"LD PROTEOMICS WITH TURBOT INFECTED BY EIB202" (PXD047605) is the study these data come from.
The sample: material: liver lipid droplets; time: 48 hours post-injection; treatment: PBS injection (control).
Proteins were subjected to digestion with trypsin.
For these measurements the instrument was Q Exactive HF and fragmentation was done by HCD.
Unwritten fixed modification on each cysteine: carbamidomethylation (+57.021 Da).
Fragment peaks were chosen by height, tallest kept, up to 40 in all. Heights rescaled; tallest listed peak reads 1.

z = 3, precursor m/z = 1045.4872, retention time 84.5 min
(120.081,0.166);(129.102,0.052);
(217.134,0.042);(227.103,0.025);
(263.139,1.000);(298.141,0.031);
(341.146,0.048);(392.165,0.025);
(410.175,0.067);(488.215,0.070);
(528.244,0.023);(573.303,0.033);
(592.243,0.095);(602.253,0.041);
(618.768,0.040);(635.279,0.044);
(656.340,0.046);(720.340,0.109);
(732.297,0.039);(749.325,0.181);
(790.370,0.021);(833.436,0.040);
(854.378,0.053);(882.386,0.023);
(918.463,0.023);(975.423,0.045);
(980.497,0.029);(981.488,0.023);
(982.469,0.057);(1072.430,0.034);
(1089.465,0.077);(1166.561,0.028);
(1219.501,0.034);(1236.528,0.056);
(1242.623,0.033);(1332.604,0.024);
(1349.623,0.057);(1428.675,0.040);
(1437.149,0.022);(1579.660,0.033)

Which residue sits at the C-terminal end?
Phenylalanine, i.e. F.

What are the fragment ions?
263.139 -> y2 +PF, 410.175 -> y3 +M[Oxidation], 854.378 -> y7, 982.469 -> y8 +K, 1242.623 -> y10 +FL, 1428.675 -> y12 +GE, 488.215 -> b4, 635.279 -> b5 +F, 749.325 -> b6 +N, 975.423 -> b8 +PE, 1089.465 -> b9 +N, 1236.528 -> b10 +F, 1349.623 -> b11 +L, 392.165 -> y3-H2O, 1437.149 -> y24-NH3^2, 732.297 -> b6-NH3, 1072.430 -> b9-NH3, 1219.501 -> b10-NH3, 217.134 -> a2, 227.103 -> int PE, 298.141 -> int PEA, 341.146 -> int PNE, 592.243 -> int PEAFM[Oxidation], 602.253 -> int PNEFN, 120.081 -> imm. F

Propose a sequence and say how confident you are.
FPNEFNPENFLNDQGEFLKPEAFM[Oxidation]PF
ID confidence: 90%
Other candidates: none

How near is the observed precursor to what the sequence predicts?
Error +7.3 ppm vs. calculated m/z 1045.4795.

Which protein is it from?
Cytochrome P450 2F2-like (LOC118315599, A0A8D3CZF8), residues 453 to 478; number of other genes with the same peptide: 2.

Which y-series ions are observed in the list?
y2, y3, y7, y8, y10 and y12.

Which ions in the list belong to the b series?
b4, b5, b6, b8, b9, b10 and b11.